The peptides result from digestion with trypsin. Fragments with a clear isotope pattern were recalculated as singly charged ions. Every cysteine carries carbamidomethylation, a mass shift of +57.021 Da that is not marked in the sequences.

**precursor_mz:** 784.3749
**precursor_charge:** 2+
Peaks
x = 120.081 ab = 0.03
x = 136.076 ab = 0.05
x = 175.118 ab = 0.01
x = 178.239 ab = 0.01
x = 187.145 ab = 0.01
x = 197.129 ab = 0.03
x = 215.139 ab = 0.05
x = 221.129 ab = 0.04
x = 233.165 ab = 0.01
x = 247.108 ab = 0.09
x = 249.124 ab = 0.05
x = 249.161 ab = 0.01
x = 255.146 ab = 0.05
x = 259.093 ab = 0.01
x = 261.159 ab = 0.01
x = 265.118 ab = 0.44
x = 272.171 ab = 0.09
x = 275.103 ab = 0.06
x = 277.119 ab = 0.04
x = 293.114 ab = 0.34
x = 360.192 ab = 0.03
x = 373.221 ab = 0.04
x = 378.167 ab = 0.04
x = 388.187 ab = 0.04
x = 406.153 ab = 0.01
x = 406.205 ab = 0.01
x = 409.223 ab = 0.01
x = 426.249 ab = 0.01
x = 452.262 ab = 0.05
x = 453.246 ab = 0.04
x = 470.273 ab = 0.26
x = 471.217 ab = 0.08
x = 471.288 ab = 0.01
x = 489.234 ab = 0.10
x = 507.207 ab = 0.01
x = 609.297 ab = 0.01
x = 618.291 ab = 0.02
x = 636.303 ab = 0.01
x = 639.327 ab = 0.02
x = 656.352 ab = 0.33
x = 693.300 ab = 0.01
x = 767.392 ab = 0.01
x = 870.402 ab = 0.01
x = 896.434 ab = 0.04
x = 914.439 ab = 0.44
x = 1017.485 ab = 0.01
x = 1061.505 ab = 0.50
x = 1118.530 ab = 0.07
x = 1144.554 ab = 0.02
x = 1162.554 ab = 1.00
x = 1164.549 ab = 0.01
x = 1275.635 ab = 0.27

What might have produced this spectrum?
1. EYITFEEWPTPR (confidence 99%)

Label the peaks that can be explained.
120.08: imm. F
136.08: imm. Y
175.12: y1
187.15: int. IT-CO
197.13: int. IT-H2O
215.14: int. IT
221.13: int. TF-CO
249.12: int. TF
255.15: y2-NH3
259.09: int. EE
265.12: a2
272.17: y2
275.10: b2-H2O
277.12: int. FE
293.11: b2
373.22: y3
378.17: int. TFE
388.19: b3-H2O
452.26: y4-H2O
453.25: y4-NH3
470.27: y4
489.23: b4-H2O
507.21: int. TFEE
636.30: b5-H2O
639.33: y5-NH3
656.35: y5
767.39: y6-H2O
896.43: y7-H2O
914.44: y7
1061.51: y8
1144.55: y9-H2O
1162.55: y9
1275.64: y10

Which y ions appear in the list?
y1, y2, y3, y4, y5, y7, y8, y9 and y10.

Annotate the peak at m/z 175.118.
Peak m/z 175.118 -> y1: the last residue (R), charge 1+.